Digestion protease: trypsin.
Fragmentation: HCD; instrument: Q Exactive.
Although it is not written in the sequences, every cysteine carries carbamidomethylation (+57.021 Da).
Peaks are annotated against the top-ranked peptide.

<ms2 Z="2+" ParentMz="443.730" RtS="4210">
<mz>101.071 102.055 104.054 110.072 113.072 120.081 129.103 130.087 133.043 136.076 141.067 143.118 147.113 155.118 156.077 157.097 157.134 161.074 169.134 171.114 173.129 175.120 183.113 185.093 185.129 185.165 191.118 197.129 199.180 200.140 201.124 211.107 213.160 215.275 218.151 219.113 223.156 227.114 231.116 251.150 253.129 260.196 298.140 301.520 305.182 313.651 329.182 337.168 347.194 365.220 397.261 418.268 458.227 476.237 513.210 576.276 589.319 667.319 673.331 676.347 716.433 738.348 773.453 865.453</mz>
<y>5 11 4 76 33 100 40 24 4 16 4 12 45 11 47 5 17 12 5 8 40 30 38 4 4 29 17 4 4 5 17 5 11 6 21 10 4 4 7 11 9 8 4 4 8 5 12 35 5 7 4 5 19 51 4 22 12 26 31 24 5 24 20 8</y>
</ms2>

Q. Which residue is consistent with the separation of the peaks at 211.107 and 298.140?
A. The separation is 87.033, consistent with serine (S) at residue mass 87.032.

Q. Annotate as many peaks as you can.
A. y1 +K at 147.11; y2 +A at 218.15; y3 +E at 347.19; y4 +E at 476.24; y5 +I at 589.32; y6 +S at 676.35; b2 +[-17.0265]-QV at 211.11; b3 +S at 298.14; y1-H2O at 129.10; y1-NH3 at 130.09; y2-H2O at 200.14; y2-NH3 at 201.12; y3-H2O at 329.18; y4-H2O at 458.23; a2 at 183.11; immonium Q at 101.07; immonium E at 102.06

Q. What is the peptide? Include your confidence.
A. [-17.0265]-QVSIEEAK (secure)

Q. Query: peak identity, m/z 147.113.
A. The m/z 147.113 peak is y1, meaning the last residue (K), charge 1+.

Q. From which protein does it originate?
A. small monomeric GTPase (RALA, A0A1D5P1T0, Gallus gallus), residues 136 to 143.

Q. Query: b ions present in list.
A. b2 and b3.

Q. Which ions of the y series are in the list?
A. y1, y2, y3, y4, y5 and y6.